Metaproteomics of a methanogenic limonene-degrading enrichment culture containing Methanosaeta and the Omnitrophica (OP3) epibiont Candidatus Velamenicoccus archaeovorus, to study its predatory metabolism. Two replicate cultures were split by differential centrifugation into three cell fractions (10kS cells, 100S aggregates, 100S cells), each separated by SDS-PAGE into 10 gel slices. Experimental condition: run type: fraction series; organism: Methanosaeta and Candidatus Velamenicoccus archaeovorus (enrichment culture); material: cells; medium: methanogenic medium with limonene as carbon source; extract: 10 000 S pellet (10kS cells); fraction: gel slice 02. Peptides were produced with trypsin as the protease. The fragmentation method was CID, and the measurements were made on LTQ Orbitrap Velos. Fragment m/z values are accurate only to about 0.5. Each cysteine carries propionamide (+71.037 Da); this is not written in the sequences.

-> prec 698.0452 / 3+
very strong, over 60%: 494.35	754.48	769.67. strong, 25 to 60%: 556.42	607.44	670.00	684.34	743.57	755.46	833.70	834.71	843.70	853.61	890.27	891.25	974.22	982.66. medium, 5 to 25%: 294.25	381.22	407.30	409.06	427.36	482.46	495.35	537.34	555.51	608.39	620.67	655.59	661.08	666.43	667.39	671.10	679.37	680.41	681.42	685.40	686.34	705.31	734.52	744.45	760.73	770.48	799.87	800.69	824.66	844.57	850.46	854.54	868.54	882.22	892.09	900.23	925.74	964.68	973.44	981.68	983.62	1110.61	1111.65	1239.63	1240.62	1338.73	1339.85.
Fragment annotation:
m/z 294.25: y2
m/z 407.30: y3
m/z 494.35: y4
m/z 607.44: y5
m/z 754.48: y6
m/z 853.61: y7
m/z 982.66: y8
m/z 1111.65: y9
m/z 705.31: y12^2
m/z 769.67: y13^2
m/z 833.70: y14^2
m/z 890.27: y15^2
m/z 925.74: y16^2
m/z 684.34: b6
m/z 868.54: b8
m/z 981.68: b9
m/z 1110.61: b10
m/z 1239.63: b11
m/z 620.67: b11^2
m/z 1338.73: b12
m/z 670.00: b12^2
m/z 743.57: b13^2
m/z 799.87: b14^2
m/z 843.70: b15^2
m/z 900.23: b16^2
m/z 824.66: y14-H2O^2
m/z 537.34: b5-H2O
m/z 666.43: b6-H2O
m/z 850.46: b8-H2O
m/z 482.46: b9-H2O^2
m/z 661.08: b12-H2O^2
m/z 734.52: b13-H2O^2
m/z 891.25: b16-H2O^2
m/z 427.36: b4 or y7^2
m/z 495.35: y4+i
m/z 608.39: y5+i
m/z 755.46: y6+i
m/z 854.54: y7+i
m/z 983.62: y8+i
m/z 1240.62: b11+i
m/z 1339.85: b12+i
Call: ELALQEPSLEEVFLSLFK - near certain
Mods: none
Mass error: -0.1 ppm
Matched intensity: 75%
Bonds covered: 14 of 17
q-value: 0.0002
Order not shown by the fragments: E1-L2, P7-S8, F17-K18